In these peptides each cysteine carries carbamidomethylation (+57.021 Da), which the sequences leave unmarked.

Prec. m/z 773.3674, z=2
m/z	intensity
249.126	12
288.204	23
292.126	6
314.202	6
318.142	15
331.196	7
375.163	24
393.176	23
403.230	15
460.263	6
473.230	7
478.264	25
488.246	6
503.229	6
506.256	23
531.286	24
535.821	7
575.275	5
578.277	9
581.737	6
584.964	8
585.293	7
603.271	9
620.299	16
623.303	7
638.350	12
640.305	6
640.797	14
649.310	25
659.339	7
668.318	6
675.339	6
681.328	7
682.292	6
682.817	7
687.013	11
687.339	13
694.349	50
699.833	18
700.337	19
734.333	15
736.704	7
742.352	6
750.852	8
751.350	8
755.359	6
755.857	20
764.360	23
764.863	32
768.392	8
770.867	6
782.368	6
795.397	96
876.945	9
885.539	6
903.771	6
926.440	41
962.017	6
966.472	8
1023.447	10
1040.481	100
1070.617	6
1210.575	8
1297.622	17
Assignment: FTSGINMTYQDIR, very strong, 99%
Mods: none | Chemical formula: C67H104N18O22S | Monoisotopic mass: 1544.7293 Da | Precursor mass error: -5.9 ppm | Backbone bonds with an ion: 11 of 12 | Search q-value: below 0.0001 | Neutral mass: 1544.720 Da
Labelled peaks: b2 = 249.13, y2 = 288.20, b3-H2O = 318.14, b4-H2O = 375.16, b4 = 393.18, y3 = 403.23, a5 = 478.26, b5-H2O = 488.25, b5 = 506.26, y4 = 531.29, b6-NH3 = 603.27, b6 = 620.30, y11-H2O++ = 640.31, y11-NH3++ = 640.80, y11++ = 649.31, y5 = 694.35, y12++ = 699.83, y12++ M+1 = 700.34, b7 = 751.35, precursor-H2O++ = 764.36, precursor-NH3++ = 764.86, y6 = 795.40, y7 = 926.44, y8-NH3 = 1023.45, y8 = 1040.48, y10 = 1210.58, y11 = 1297.62

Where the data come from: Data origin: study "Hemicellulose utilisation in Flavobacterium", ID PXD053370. The sample was taken from Flavobacterium sp. F52. Recorded for this sample: strain: DSM2064 (UW101); material: whole cells; medium: minimal A medium with glucose. Enzyme used for proteolysis: trypsin. These spectra were measured on Orbitrap Fusion.